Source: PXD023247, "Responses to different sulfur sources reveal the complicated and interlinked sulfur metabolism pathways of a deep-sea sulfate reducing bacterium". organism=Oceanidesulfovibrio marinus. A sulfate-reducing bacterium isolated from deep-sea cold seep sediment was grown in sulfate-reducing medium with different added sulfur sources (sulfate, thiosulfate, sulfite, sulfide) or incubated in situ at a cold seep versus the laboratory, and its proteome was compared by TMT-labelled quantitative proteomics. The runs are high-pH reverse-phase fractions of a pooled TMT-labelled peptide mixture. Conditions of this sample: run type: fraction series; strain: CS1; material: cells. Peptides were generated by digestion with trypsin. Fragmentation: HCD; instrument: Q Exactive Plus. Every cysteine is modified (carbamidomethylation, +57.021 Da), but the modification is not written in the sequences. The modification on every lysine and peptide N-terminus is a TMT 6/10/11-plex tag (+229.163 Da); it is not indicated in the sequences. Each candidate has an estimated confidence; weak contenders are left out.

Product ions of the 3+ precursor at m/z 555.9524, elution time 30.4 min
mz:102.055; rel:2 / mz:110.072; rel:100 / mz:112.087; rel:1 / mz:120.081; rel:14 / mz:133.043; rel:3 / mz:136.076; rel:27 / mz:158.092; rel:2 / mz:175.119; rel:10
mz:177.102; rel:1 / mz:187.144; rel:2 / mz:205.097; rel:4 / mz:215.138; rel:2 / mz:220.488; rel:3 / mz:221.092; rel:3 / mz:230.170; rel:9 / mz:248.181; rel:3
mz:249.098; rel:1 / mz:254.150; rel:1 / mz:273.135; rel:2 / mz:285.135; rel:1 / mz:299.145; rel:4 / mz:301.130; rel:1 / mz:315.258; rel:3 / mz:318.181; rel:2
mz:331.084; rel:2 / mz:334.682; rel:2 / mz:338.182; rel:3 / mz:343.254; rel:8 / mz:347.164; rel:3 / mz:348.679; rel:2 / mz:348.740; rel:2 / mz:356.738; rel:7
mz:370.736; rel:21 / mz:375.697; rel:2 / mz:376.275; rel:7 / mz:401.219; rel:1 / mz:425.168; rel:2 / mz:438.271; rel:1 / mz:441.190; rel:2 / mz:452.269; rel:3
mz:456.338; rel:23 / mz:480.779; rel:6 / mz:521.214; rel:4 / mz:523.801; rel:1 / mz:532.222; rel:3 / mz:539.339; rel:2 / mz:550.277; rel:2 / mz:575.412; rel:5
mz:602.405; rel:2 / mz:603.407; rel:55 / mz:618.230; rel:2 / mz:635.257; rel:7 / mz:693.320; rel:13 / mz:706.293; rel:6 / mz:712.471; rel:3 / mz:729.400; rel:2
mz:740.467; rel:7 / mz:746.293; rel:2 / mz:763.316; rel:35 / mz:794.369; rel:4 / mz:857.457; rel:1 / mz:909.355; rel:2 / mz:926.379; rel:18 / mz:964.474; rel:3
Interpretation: ILFHYGANGCER [0.99]
Modifications: only the fixed ones | Molecular formula: C71[13C]4H113N20[15N]O20S | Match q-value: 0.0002 | Source protein: ABC transporter domain-containing protein (DQK91_05370, A0A6P1ZLV0) | Location: 391-402 | Species: Oceanidesulfovibrio marinus | Neutral mass: 1664.835 Da | Stretches of unproven order: G9-E11
Fragment annotation:
mz:102.055; rel:2; assignment:immonium E / mz:110.072; rel:100; assignment:immonium H / mz:112.087; rel:1; assignment:immonium R-NH3 / mz:120.081; rel:14; assignment:immonium F / mz:133.043; rel:3; assignment:immonium C(cam) / mz:136.076; rel:27; assignment:immonium Y / mz:158.092; rel:2; assignment:y1-NH3 / mz:175.119; rel:10; assignment:y1
mz:177.102; rel:1; assignment:n/a / mz:187.144; rel:2; assignment:n/a / mz:205.097; rel:4; assignment:n/a / mz:215.138; rel:2; assignment:n/a / mz:220.488; rel:3; assignment:n/a / mz:221.092; rel:3; assignment:YG internal / mz:230.170; rel:9; assignment:whole tag / mz:248.181; rel:3; assignment:n/a
mz:249.098; rel:1; assignment:n/a / mz:254.150; rel:1; assignment:n/a / mz:273.135; rel:2; assignment:HY-CO internal / mz:285.135; rel:1; assignment:FH internal / mz:299.145; rel:4; assignment:n/a / mz:301.130; rel:1; assignment:HY internal / mz:315.258; rel:3; assignment:a1 / mz:318.181; rel:2; assignment:n/a
mz:331.084; rel:2; assignment:n/a / mz:334.682; rel:2; assignment:n/a / mz:338.182; rel:3; assignment:n/a / mz:343.254; rel:8; assignment:b1 / mz:347.164; rel:3; assignment:n/a / mz:348.679; rel:2; assignment:n/a / mz:348.740; rel:2; assignment:n/a / mz:356.738; rel:7; assignment:n/a
mz:370.736; rel:21; assignment:b4(2+) / mz:375.697; rel:2; assignment:n/a / mz:376.275; rel:7; assignment:n/a / mz:401.219; rel:1; assignment:n/a / mz:425.168; rel:2; assignment:n/a / mz:438.271; rel:1; assignment:n/a / mz:441.190; rel:2; assignment:n/a / mz:452.269; rel:3; assignment:b5(2+)
mz:456.338; rel:23; assignment:b2 / mz:480.779; rel:6; assignment:b6(2+) / mz:521.214; rel:4; assignment:y4 / mz:523.801; rel:1; assignment:n/a / mz:532.222; rel:3; assignment:y9(2+) / mz:539.339; rel:2; assignment:n/a / mz:550.277; rel:2; assignment:parent-NH3(3+) / mz:575.412; rel:5; assignment:a3
mz:602.405; rel:2; assignment:n/a / mz:603.407; rel:55; assignment:b3 / mz:618.230; rel:2; assignment:y5-NH3 / mz:635.257; rel:7; assignment:y5 / mz:693.320; rel:13; assignment:n/a / mz:706.293; rel:6; assignment:y6 / mz:712.471; rel:3; assignment:a4 / mz:729.400; rel:2; assignment:n/a
mz:740.467; rel:7; assignment:b4 / mz:746.293; rel:2; assignment:y7-NH3 / mz:763.316; rel:35; assignment:y7 / mz:794.369; rel:4; assignment:n/a / mz:857.457; rel:1; assignment:n/a / mz:909.355; rel:2; assignment:y8-NH3 / mz:926.379; rel:18; assignment:y8 / mz:964.474; rel:3; assignment:n/a